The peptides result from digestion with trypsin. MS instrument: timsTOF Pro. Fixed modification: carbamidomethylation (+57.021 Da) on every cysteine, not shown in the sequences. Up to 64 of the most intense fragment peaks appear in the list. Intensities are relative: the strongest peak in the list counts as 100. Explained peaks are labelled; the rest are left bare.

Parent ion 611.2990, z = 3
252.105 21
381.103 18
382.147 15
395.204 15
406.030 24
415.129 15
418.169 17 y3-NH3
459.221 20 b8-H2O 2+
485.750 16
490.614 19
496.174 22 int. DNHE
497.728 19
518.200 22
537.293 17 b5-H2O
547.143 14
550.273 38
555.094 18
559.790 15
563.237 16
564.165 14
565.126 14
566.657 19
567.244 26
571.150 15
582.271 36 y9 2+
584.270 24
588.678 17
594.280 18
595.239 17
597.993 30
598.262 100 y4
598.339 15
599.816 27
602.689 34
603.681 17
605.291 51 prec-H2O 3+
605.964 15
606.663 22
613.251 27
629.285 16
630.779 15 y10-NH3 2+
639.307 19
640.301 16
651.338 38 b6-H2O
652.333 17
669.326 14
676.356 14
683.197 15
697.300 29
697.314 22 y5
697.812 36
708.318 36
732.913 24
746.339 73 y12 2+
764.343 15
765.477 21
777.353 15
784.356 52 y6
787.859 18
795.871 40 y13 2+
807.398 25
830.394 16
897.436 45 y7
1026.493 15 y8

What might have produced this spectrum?
QLVVDNHEISVYQCK
Posterior probability: 0.99

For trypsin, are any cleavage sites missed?
None were missed.

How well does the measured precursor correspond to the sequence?
Since the calculated m/z is 611.3051, the error works out to -10.0 ppm.

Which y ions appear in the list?
y4, y5, y6, y7, y8, y9, y12 and y13.